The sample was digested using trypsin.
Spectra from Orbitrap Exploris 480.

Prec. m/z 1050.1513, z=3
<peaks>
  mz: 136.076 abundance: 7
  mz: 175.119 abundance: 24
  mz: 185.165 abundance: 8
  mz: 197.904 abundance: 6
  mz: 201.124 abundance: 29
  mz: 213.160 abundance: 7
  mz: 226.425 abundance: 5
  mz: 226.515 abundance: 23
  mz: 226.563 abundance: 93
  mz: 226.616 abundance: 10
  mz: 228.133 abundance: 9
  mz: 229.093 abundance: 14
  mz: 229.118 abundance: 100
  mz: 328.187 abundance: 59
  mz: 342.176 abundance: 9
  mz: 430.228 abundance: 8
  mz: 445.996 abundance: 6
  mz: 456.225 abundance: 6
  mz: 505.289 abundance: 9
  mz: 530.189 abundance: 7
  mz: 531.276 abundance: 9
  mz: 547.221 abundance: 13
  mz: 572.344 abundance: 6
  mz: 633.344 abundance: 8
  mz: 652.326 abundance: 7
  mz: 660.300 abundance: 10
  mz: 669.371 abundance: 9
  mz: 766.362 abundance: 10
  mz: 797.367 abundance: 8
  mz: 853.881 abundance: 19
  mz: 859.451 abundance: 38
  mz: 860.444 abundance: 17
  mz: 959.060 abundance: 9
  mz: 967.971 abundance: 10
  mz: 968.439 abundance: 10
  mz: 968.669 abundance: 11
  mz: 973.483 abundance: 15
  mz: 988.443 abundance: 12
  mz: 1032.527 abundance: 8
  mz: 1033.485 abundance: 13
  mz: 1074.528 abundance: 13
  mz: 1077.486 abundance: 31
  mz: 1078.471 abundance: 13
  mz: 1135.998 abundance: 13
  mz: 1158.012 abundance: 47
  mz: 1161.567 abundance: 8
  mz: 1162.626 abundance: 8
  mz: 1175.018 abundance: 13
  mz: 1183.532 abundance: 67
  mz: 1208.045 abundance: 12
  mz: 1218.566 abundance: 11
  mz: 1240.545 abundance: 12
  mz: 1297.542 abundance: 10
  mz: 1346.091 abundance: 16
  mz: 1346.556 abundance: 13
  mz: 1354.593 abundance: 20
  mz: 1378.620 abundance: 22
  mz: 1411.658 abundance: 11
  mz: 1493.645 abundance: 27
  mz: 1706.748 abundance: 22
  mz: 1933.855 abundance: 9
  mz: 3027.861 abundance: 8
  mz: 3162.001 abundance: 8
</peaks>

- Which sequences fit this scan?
  VEVINNNPDGYNINVDC[+57.0215]GSTNPEQAMKR
Confidence: near certain

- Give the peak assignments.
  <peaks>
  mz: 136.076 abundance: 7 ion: imm Y
  mz: 175.119 abundance: 24 ion: y1
  mz: 185.165 abundance: 8 ion: internal VI-CO
  mz: 197.904 abundance: 6 ion: n/a
  mz: 201.124 abundance: 29 ion: a2
  mz: 213.160 abundance: 7 ion: internal VI
  mz: 226.425 abundance: 5 ion: n/a
  mz: 226.515 abundance: 23 ion: n/a
  mz: 226.563 abundance: 93 ion: n/a
  mz: 226.616 abundance: 10 ion: n/a
  mz: 228.133 abundance: 9 ion: internal IN
  mz: 229.093 abundance: 14 ion: internal NN
  mz: 229.118 abundance: 100 ion: b2
  mz: 328.187 abundance: 59 ion: b3
  mz: 342.176 abundance: 9 ion: internal INN
  mz: 430.228 abundance: 8 ion: y7++
  mz: 445.996 abundance: 6 ion: n/a
  mz: 456.225 abundance: 6 ion: n/a
  mz: 505.289 abundance: 9 ion: y4
  mz: 530.189 abundance: 7 ion: n/a
  mz: 531.276 abundance: 9 ion: n/a
  mz: 547.221 abundance: 13 ion: n/a
  mz: 572.344 abundance: 6 ion: n/a
  mz: 633.344 abundance: 8 ion: y5
  mz: 652.326 abundance: 7 ion: b6-NH3
  mz: 660.300 abundance: 10 ion: internal PDGYNI
  mz: 669.371 abundance: 9 ion: n/a
  mz: 766.362 abundance: 10 ion: b7-NH3
  mz: 797.367 abundance: 8 ion: n/a
  mz: 853.881 abundance: 19 ion: y15++
  mz: 859.451 abundance: 38 ion: y7
  mz: 860.444 abundance: 17 ion: n/a
  mz: 959.060 abundance: 9 ion: n/a
  mz: 967.971 abundance: 10 ion: n/a
  mz: 968.439 abundance: 10 ion: n/a
  mz: 968.669 abundance: 11 ion: n/a
  mz: 973.483 abundance: 15 ion: y8
  mz: 988.443 abundance: 12 ion: n/a
  mz: 1032.527 abundance: 8 ion: n/a
  mz: 1033.485 abundance: 13 ion: n/a
  mz: 1074.528 abundance: 13 ion: y9
  mz: 1077.486 abundance: 31 ion: y19++
  mz: 1078.471 abundance: 13 ion: n/a
  mz: 1135.998 abundance: 13 ion: n/a
  mz: 1158.012 abundance: 47 ion: n/a
  mz: 1161.567 abundance: 8 ion: y10
  mz: 1162.626 abundance: 8 ion: n/a
  mz: 1175.018 abundance: 13 ion: y21-NH3++
  mz: 1183.532 abundance: 67 ion: y21++
  mz: 1208.045 abundance: 12 ion: n/a
  mz: 1218.566 abundance: 11 ion: y11
  mz: 1240.545 abundance: 12 ion: y22++
  mz: 1297.542 abundance: 10 ion: n/a
  mz: 1346.091 abundance: 16 ion: y24-NH3++
  mz: 1346.556 abundance: 13 ion: n/a
  mz: 1354.593 abundance: 20 ion: y24++
  mz: 1378.620 abundance: 22 ion: y12
  mz: 1411.658 abundance: 11 ion: n/a
  mz: 1493.645 abundance: 27 ion: y13
  mz: 1706.748 abundance: 22 ion: y15
  mz: 1933.855 abundance: 9 ion: y17
  mz: 3027.861 abundance: 8 ion: n/a
  mz: 3162.001 abundance: 8 ion: n/a
</peaks>

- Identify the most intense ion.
  m/z 229.118: b2, the first 2 residues (VE), charge 1+.

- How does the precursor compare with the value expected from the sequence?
  The error is -0.9 ppm, given a calculated m/z of 1050.1523.

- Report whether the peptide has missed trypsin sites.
  Yes; the enzyme missed 1, after K27.

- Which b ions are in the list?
  b2 and b3.